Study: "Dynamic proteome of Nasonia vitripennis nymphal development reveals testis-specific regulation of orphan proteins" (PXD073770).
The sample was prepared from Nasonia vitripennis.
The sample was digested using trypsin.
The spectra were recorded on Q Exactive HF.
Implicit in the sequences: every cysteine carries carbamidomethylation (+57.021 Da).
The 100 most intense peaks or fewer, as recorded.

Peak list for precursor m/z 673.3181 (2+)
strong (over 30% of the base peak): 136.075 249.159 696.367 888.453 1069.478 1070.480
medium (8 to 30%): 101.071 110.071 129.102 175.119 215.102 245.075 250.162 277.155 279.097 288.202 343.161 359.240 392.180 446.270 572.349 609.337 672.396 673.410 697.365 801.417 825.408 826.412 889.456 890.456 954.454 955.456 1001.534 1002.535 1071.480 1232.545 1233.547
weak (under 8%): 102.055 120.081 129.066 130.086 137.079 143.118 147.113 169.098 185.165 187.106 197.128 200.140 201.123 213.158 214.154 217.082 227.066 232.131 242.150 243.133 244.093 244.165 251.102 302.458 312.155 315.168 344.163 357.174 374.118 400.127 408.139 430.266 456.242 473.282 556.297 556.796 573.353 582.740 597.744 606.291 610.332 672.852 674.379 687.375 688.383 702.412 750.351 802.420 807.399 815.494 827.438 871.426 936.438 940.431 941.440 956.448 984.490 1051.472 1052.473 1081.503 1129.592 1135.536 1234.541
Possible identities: {"LYDEESYSAIR": 0.99}
Chemical formula: C59H88N14O22; Monoisotopic mass: 1344.6198 Da; Intensity explained: 62%; Cleavages seen: 10 of 10; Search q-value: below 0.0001; Organism: Nasonia vitripennis; Residues the ladder does not order: none
Peak annotations:
- 175.12: y1+
- 288.20: y2+
- 359.24: y3+
- 446.27: y4+
- 609.34: y5+
- 696.37: y6+
- 825.41: y7+
- 954.45: y8+
- 1069.48: y9+
- 1232.55: y10+
- 277.16: b2+
- 392.18: b3+
- 807.40: y7-H2O+
- 936.44: y8-H2O+
- 1051.47: y9-H2O+
- 249.16: a2+
- 217.08: ES internal
- 227.07: DE-H2O internal
- 245.08: DE internal
- 251.10: SY internal
- 279.10: YD internal
- 374.12: DEE internal
- 408.14: YDE internal
- 102.06: imm. E
- 136.08: imm. Y
- 137.08: imm. Y isotope
- 250.16: a2+ isotope
- 697.37: y6+ isotope
- 826.41: y7+ isotope
- 955.46: y8+ isotope
- 1052.47: y9-H2O+ isotope
- 1070.48: y9+ isotope
- 1071.48: y9+ 2nd isotope
- 1233.55: y10+ isotope
- 1234.54: y10+ 2nd isotope